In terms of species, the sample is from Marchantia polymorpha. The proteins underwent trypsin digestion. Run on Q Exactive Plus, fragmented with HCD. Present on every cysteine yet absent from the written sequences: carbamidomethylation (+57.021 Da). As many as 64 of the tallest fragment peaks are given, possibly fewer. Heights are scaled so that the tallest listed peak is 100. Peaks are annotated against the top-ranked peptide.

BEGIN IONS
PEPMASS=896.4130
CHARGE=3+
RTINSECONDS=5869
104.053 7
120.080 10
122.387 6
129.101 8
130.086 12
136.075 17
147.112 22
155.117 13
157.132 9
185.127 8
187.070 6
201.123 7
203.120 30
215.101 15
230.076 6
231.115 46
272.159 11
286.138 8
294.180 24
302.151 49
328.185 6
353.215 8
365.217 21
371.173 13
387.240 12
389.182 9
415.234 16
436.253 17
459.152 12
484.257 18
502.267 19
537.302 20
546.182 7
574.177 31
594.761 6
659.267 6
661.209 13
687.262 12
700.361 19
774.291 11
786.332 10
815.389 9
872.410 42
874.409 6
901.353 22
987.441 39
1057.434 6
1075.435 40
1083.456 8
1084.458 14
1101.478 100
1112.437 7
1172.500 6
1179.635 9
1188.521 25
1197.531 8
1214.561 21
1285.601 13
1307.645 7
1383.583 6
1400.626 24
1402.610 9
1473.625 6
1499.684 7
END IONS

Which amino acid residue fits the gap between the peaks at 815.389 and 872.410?
The observed gap, 57.021, agrees with the residue mass of glycine (G), 57.021.

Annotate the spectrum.
mz,ion
104.053,immonium M
120.080,immonium F
129.101,y1-H2O
130.086,y1-NH3
136.075,immonium Y
147.112,y1
157.132,int. AL-CO
185.127,int. AL
187.070,int. DA
201.123,int. LS
203.120,a2
215.101,int. VD
230.076,int. ND
231.115,b2
272.159,int. ALS
286.138,int. VDA
294.180,y2
302.151,b3
328.185,int. DIV
365.217,y3
387.240,a4
415.234,b4
436.253,y4
459.152,int. PDMD
484.257,b5-H2O
502.267,b5
537.302,y5
574.177,int. PDMDD
687.262,int. PDMDDI
700.361,y6
815.389,y7
872.410,y8
987.441,y9
1057.434,b10-H2O
1075.435,b10
1084.458,y10-NH3
1101.478,y10
1188.521,b11
1197.531,y11-NH3
1214.561,y11
1285.601,y12
1400.626,y13
1402.610,b13
1499.684,y14

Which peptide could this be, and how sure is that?
VMALSPDMDDIVDAINDGDYTAAFK (0.99)

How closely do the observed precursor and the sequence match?
Theoretical m/z = 896.4120, thus error = +1.1 ppm.

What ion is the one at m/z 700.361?
The ion observed at m/z 700.361 is y6. It represents the last 6 residues (YTAAFK), charge 1+.

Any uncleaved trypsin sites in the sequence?
Zero.